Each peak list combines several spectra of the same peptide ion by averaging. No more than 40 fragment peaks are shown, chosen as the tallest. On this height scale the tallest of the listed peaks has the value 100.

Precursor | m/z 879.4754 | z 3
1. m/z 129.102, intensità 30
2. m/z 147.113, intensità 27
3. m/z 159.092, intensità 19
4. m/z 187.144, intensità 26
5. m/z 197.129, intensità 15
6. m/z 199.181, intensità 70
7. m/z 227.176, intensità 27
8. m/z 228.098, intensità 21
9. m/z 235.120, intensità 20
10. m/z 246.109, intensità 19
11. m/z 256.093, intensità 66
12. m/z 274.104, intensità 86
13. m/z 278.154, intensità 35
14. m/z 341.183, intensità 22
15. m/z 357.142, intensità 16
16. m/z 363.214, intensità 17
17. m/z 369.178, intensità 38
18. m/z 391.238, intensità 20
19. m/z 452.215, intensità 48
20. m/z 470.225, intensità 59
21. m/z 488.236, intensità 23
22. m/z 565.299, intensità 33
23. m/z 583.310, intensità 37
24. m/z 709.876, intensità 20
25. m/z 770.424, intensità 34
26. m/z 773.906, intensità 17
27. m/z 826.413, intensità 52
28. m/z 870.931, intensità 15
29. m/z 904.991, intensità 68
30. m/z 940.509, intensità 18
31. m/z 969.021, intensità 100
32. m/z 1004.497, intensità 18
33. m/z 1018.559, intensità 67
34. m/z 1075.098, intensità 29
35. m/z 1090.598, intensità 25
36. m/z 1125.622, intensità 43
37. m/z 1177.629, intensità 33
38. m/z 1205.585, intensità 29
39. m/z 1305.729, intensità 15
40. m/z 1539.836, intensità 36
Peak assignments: 129.102 [y1-H2O], 147.113 [y1], 199.181 [LI-CO internal], 227.176 [LI internal], 235.120 [PH internal], 246.109 [a3], 256.093 [b3-H2O], 274.104 [b3], 278.154 [y2], 341.183 [APAT internal], 363.214 [PHK internal], 369.178 [b4-H2O], 391.238 [y3], 470.225 [b5-H2O], 488.236 [b5], 583.310 [b6-H2O], 770.424 [y13++], 904.991 [y16++], 940.509 [y17++], 969.021 [y18++], 1018.559 [y19++], 1075.098 [y20++], 1090.598 [y9], 1125.622 [y21++], 1177.629 [y10], 1305.729 [y11], 1539.836 [y13]
Putative peptide: DGTITLVGAPATPHKSPEVFNLIMK
Estimated confidence: confident, 99%
Mods: none
Share of listed intensity explained: 76%

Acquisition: Sample organism: Escherichia coli. Fragmentation = HCD.